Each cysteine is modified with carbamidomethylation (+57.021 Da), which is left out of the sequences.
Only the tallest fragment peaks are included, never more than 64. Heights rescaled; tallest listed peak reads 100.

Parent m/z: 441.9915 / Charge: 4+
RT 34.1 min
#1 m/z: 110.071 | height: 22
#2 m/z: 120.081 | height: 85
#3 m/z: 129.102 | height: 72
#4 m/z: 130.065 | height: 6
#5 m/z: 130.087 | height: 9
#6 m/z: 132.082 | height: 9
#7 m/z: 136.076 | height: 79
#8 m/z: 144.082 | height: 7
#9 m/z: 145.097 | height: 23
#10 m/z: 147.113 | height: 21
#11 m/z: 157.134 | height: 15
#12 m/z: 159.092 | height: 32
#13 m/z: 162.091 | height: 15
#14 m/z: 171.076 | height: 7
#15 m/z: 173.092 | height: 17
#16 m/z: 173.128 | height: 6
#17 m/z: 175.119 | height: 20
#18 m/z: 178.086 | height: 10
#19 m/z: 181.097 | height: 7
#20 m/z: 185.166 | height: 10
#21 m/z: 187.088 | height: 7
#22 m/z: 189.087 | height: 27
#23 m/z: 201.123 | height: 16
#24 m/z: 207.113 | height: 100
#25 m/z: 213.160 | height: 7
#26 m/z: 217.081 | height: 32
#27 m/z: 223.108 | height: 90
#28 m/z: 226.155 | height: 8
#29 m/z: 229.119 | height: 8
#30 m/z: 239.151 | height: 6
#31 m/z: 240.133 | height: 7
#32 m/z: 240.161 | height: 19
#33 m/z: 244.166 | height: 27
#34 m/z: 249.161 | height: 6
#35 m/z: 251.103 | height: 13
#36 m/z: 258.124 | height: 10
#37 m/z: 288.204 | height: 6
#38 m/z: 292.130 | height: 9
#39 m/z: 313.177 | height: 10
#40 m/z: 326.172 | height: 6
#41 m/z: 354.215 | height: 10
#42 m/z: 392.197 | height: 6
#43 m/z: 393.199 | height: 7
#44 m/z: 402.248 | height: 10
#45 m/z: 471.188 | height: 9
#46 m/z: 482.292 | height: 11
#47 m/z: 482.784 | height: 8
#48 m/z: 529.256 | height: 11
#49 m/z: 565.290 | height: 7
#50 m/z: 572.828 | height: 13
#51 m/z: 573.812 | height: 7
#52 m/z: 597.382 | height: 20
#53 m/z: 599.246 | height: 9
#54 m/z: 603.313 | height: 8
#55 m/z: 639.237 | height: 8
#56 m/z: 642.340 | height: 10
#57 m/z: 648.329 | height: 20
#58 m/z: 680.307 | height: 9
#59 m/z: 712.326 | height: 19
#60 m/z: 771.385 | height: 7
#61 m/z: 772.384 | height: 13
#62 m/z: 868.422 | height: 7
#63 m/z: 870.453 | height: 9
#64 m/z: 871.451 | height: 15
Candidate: SYLAWYQQKPGKAPK
Assignment confidence: high
Modified residues: none
Formula: C84H125N21O21
Precursor error: +0.6 ppm
Explained intensity: 33%
Bond coverage: 4 of 14
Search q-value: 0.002
Neutral mass: 1763.937 Da
Order not shown by the fragments: S1-Y2, L3-W5, Y6-A13
Marked peaks: 223.108 is a(2), 136.076 is imm(Y), 129.102 is y(1)-H2O, 159.092 is imm(W), 244.166 is y(2), 147.113 is y(1), 572.828 is y(10)^2, 251.103 is b(2), 354.215 is int. QKP, 130.087 is y(1)-NH3, 482.784 is y(9)-NH3^2, 226.155 is y(2)-H2O

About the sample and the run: Source organism: Homo sapiens. The digesting enzyme was trypsin. Fragmentation | HCD.